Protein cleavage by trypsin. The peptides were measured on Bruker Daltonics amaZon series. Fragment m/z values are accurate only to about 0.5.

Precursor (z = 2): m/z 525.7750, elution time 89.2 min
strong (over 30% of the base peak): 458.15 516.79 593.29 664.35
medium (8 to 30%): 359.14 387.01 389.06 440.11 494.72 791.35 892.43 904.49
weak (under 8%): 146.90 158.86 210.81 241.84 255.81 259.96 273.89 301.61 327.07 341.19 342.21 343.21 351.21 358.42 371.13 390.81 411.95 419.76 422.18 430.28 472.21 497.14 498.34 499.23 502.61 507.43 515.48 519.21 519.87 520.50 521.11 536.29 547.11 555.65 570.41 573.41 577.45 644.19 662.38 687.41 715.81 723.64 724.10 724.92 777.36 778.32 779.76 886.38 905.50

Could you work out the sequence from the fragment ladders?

Neutral mass 1049.535 Da (precursor m/z 525.7750, 2+).

y series, C-terminal end first, starting from the mass of water plus a proton (19.018):
y1 146.90: +127.88 = K/Q
y2 259.96: +113.06 = L/I
y3 389.06: +129.10 = E
y4 536.29: +147.23 = F
y5 593.29: +57.00 = G
y6 664.35: +71.06 = A
y7 777.36: +113.01 = L/I
y8 892.43: +115.07 = D
Intact peptide (MH+) less the final y ion: 158.11 = a mass that would fit A + S, or G + T

The b ions, taken from the N-terminus, build up from a proton (1.007):
b2 158.86: +157.85 = a mass that would fit A + S, or G + T
b3 273.89: +115.03 = D
b4 387.01: +113.12 = L/I
b5 458.15: +71.14 = A
b7 662.38: +204.23 = a mass that would fit C + T, or F + G, or G + M(+15.99)
b8 791.35: +128.97 = E
b9 904.49: +113.14 = L/I
Whole peptide (MH+, less water) minus the last b ion: 128.04 = K/Q

Together the steps give [157.85]DLAGFEL(K/Q), with each open stretch written as its mass. L = Leu or Ile.

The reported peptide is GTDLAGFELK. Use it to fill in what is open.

157.85 = GT (calculated 158.069)
Total: 1049.539 Da calculated, 1049.535 Da from the precursor.

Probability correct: 99%
Peak assignments:
146.90,y1
259.96,y2
389.06,y3
536.29,y4
593.29,y5
664.35,y6
777.36,y7
892.43,y8
158.86,b2
273.89,b3
387.01,b4
458.15,b5
662.38,b7
791.35,b8
904.49,b9
371.13,y3-H2O
519.21,y4-NH3
440.11,b5-H2O
644.19,b7-H2O
359.14,a4
516.79,precursor-H2O++
905.50,b9 isotope